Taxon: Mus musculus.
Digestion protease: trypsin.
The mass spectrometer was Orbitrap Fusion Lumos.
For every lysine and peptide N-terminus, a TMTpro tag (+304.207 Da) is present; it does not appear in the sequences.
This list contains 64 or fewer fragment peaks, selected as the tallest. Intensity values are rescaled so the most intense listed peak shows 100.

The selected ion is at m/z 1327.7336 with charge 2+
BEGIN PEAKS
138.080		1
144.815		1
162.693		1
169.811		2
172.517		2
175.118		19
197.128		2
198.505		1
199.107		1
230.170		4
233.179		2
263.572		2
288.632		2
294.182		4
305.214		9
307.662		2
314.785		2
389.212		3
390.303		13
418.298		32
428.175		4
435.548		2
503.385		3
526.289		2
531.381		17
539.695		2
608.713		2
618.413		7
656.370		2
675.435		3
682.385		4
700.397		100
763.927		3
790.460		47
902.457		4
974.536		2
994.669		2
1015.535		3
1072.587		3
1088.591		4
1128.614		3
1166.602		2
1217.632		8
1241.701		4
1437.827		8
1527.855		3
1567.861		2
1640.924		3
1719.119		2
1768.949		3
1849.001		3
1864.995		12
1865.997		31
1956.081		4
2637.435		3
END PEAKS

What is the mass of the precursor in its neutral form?
Result 2653.453 Da; calc: (m/z − 1.00728) × 2.

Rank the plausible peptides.
  LISGDPSNEPVLLLSDPTLVDR: 99%

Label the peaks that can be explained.
175.12 (y1), 197.13 (int PV), 199.11 (int PT), 305.21 (cleaved tag), 389.21 (y3), 390.30 (a1), 418.30 (b1), 428.18 (int PSNE), 503.39 (a2), 526.29 (int PTLVD), 531.38 (b2), 618.41 (b3), 675.44 (b4), 682.39 (y6-18), 700.40 (y6), 790.46 (b5), 902.46 (y8), 974.54 (b7), 1015.54 (y9), 1088.59 (b8), 1128.61 (y10), 1217.63 (b9), 1241.70 (y11), 1437.83 (y13), 1865.00 (y17)

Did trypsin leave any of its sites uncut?
No.

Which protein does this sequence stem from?
Collagen alpha-1(XXVIII) chain (Col28a1, Q2UY11), residues 201 to 222.

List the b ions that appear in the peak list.
b1, b2, b3, b4, b5, b7, b8 and b9.